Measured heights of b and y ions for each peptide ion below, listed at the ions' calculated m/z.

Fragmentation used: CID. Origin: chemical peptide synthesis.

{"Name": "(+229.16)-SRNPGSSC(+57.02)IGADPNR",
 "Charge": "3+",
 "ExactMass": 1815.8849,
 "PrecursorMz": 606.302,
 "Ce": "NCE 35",
 "peaks": [[716.346, 100, "b12(2+)"], [386.215, 31, "y3"], [538.743, 2, "y10(2+)"], [594.803, 2, "b9(2+)"], [623.314, 1, "b10(2+)"], [629.300, 1, "y6"], [658.833, 1, "b11(2+)"], [821.894, 1, "b14(2+)"]]}

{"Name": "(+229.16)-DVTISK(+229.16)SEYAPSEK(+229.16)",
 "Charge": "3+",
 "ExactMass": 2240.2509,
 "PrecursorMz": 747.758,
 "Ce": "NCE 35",
 "peaks": [[776.935, 100, "b10(2+)"], [689.403, 77, "y4"], [659.885, 53, "b8(2+)"], [741.416, 24, "b9(2+)"], [949.038, 24, "y13(2+)"], [923.504, 22, "y6"], [933.498, 19, "b13(2+)"], [760.440, 18, "y5"], [792.438, 17, "y10(2+)"], [345.197, 15, "b1"], [376.276, 15, "y1"], [595.363, 13, "b7(2+)"], [551.847, 12, "b6(2+)"], [899.504, 12, "y12(2+)"], [848.980, 10, "y11(2+)"], [658.397, 9, "b4"], [545.313, 8, "b3"], [1139.578, 8, "y8"], [444.266, 7, "b2"], [868.977, 6, "b12(2+)"], [505.318, 5, "y2"], [592.350, 4, "y3"], [825.461, 4, "b11(2+)"], [1052.546, 4, "y7"], [1552.862, 4, "b10"], [1189.719, 1, "b7"], [1318.762, 1, "b8"], [1481.825, 1, "b9"]]}

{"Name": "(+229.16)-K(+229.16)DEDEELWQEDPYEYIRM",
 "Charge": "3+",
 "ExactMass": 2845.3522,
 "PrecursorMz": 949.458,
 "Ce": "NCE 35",
 "peaks": [[971.466, 100, "y7"], [816.419, 37, "b9(2+)"], [659.351, 33, "b7(2+)"], [938.454, 32, "b11(2+)"], [602.809, 30, "b6(2+)"], [473.766, 27, "b4(2+)"], [752.390, 27, "b8(2+)"], [1215.535, 20, "y9"], [880.941, 19, "b10(2+)"], [1086.492, 17, "y8"], [874.413, 15, "y6"], [1317.694, 14, "b7"], [1133.034, 11, "b14(2+)"], [1343.594, 11, "y10"], [1204.610, 9, "b6"], [351.731, 8, "b2(2+)"], [538.287, 8, "b5(2+)"], [582.307, 8, "y4"], [702.455, 7, "b2"], [1529.673, 7, "y11"], [1271.107, 6, "b16(2+)"], [1068.512, 5, "b13(2+)"], [1503.773, 5, "b8"], [711.349, 4, "y5"], [831.498, 4, "b3"], [416.252, 3, "b3(2+)"], [587.428, 3, "b1"], [1075.567, 3, "b5"], [306.159, 2, "y2"], [419.243, 2, "y3"], [1214.565, 2, "b15(2+)"], [1642.757, 2, "y12"], [1900.842, 2, "y14"], [437.710, 1, "y6(2+)"], [765.340, 1, "y11(2+)"], [886.403, 1, "y13(2+)"], [986.981, 1, "b12(2+)"], [1130.473, 1, "y17(2+)"], [1875.901, 1, "b11"]]}

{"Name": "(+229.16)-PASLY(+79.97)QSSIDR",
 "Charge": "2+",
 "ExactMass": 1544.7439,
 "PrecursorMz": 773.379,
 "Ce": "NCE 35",
 "peaks": [[1371.640, 100, "b10"], [1148.498, 55, "y9"], [398.260, 44, "b2"], [598.376, 34, "b4"], [485.292, 27, "b3"], [948.382, 26, "y7"], [969.464, 26, "b6"], [1061.466, 23, "y8"], [841.406, 20, "b5"], [490.262, 17, "y4"], [577.294, 15, "y5"], [705.353, 14, "y6"], [1219.535, 13, "y10"], [290.146, 12, "y2"], [1056.496, 10, "b7"], [403.230, 9, "y3"], [1256.613, 7, "b9"], [531.237, 6, "y8(2+)"], [574.753, 5, "y9(2+)"], [1143.528, 5, "b8"], [474.695, 3, "y7(2+)"], [610.271, 3, "y10(2+)"], [327.223, 2, "b1"], [289.151, 1, "y5(2+)"]]}

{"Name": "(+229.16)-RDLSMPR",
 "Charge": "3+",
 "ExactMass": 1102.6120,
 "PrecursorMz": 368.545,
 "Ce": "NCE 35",
 "peaks": [[251.153, 100, "b2(2+)"], [403.212, 85, "y3"], [272.172, 61, "y2"], [351.211, 60, "b4(2+)"], [490.244, 55, "y4"], [416.731, 48, "b5(2+)"], [603.328, 48, "y5"], [193.639, 27, "b1(2+)"], [175.119, 21, "y1"], [465.257, 20, "b6(2+)"], [359.681, 19, "y6(2+)"], [307.695, 11, "b3(2+)"], [701.414, 5, "b4"], [386.271, 4, "b1"], [718.355, 4, "y6"], [136.589, 3, "y2(2+)"], [245.626, 3, "y4(2+)"], [302.168, 2, "y5(2+)"], [501.298, 2, "b2"], [614.382, 2, "b3"], [832.455, 2, "b5"]]}

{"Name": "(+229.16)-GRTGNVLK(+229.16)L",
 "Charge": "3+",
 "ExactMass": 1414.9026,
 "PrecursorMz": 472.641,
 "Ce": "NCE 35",
 "peaks": [[489.360, 100, "y2"], [602.444, 73, "y3"], [358.206, 32, "b5(2+)"], [565.366, 22, "y8(2+)"], [407.740, 17, "b6(2+)"], [464.282, 17, "b7(2+)"], [701.512, 15, "y4"], [408.281, 7, "y5(2+)"], [927.557, 7, "b7"], [222.150, 5, "b2(2+)"], [272.674, 5, "b3(2+)"], [287.192, 5, "b1"], [443.293, 5, "b2"], [601.362, 5, "b4"], [814.473, 5, "b6"], [815.555, 5, "y5"], [872.577, 5, "y6"], [301.185, 2, "b4(2+)"], [642.911, 2, "b8(2+)"], [715.405, 2, "b5"], [973.624, 2, "y7"]]}

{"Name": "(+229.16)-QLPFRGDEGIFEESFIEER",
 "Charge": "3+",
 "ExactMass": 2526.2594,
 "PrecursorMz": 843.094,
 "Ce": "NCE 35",
 "peaks": [[522.295, 100, "b7(2+)"], [1185.542, 86, "y9"], [1112.560, 84, "b17(2+)"], [809.925, 45, "b12(2+)"], [909.431, 44, "y7"], [874.446, 40, "b13(2+)"], [586.817, 35, "b8(2+)"], [1177.081, 33, "b18(2+)"], [991.497, 30, "b15(2+)"], [1028.984, 28, "y17(2+)"], [1048.039, 28, "b16(2+)"], [304.162, 26, "y2"], [671.869, 26, "b10(2+)"], [471.313, 25, "b2"], [780.389, 25, "y6"], [358.229, 20, "b1"], [917.962, 19, "b14(2+)"], [1085.526, 19, "y18(2+)"], [1484.690, 17, "y12"], [745.404, 16, "b11(2+)"], [1355.648, 15, "y11"], [615.327, 13, "b9(2+)"], [980.458, 12, "y16(2+)"], [1038.474, 12, "y8"], [693.357, 11, "y5"], [828.873, 11, "y14(2+)"], [436.271, 10, "b5(2+)"], [715.434, 10, "b4"], [1043.583, 7, "b7"], [1342.732, 6, "b10"], [546.288, 5, "y4"], [800.362, 5, "y13(2+)"], [906.924, 5, "y15(2+)"], [464.782, 4, "b6(2+)"], [1656.739, 4, "y14"], [433.204, 3, "y3"], [1229.648, 3, "b9"], [1298.626, 3, "y10"], [649.817, 2, "y10(2+)"], [678.328, 2, "y11(2+)"], [871.535, 2, "b5"], [1172.626, 2, "b8"], [1489.800, 2, "b11"]]}

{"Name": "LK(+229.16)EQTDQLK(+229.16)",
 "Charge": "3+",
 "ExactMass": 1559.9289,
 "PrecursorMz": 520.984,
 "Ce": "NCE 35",
 "peaks": [[376.276, 100, "y1"], [593.337, 59, "b8(2+)"], [489.360, 57, "y2"], [472.766, 39, "b6(2+)"], [536.795, 36, "b7(2+)"], [617.418, 24, "y3"], [471.349, 20, "b2"], [415.253, 18, "b5(2+)"], [732.445, 17, "y4"], [600.392, 16, "b3"], [364.729, 14, "b4(2+)"], [417.250, 12, "y5(2+)"], [728.450, 12, "b4"], [300.700, 11, "b3(2+)"], [309.213, 11, "y3(2+)"], [481.279, 11, "y6(2+)"], [833.493, 7, "y5"], [366.726, 5, "y4(2+)"], [545.801, 4, "y7(2+)"], [829.498, 4, "b5"], [944.525, 4, "b6"]]}

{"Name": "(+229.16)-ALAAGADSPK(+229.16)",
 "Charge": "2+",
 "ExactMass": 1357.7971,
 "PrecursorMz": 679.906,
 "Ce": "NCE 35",
 "peaks": [[799.451, 100, "b7"], [560.361, 88, "y3"], [376.276, 33, "y1"], [485.328, 30, "b3"], [473.328, 28, "y2"], [803.446, 25, "y6"], [556.366, 23, "b4"], [874.483, 22, "y7"], [414.291, 21, "b2"], [945.520, 20, "y8"], [613.387, 18, "b5"], [886.483, 15, "b8"], [301.207, 14, "b1"], [1058.604, 13, "y9"], [746.425, 5, "y5"], [983.536, 3, "b9"], [684.424, 2, "b6"]]}

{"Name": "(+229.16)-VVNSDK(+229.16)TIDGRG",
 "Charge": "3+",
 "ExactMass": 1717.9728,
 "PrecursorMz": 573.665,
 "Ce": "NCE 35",
 "peaks": [[715.916, 100, "b9(2+)"], [289.162, 55, "y3"], [488.293, 54, "y7(2+)"], [744.409, 32, "b5"], [601.861, 16, "b7(2+)"], [658.403, 13, "b8(2+)"], [695.878, 12, "y11(2+)"], [404.189, 10, "y4"], [542.350, 7, "b3"], [329.239, 6, "b1"], [551.337, 5, "b6(2+)"], [428.307, 4, "b2"], [545.806, 4, "y8(2+)"], [646.344, 4, "y10(2+)"], [232.140, 2, "y2"], [517.273, 2, "y5"], [589.322, 2, "y9(2+)"], [618.321, 2, "y6"], [629.382, 2, "b4"]]}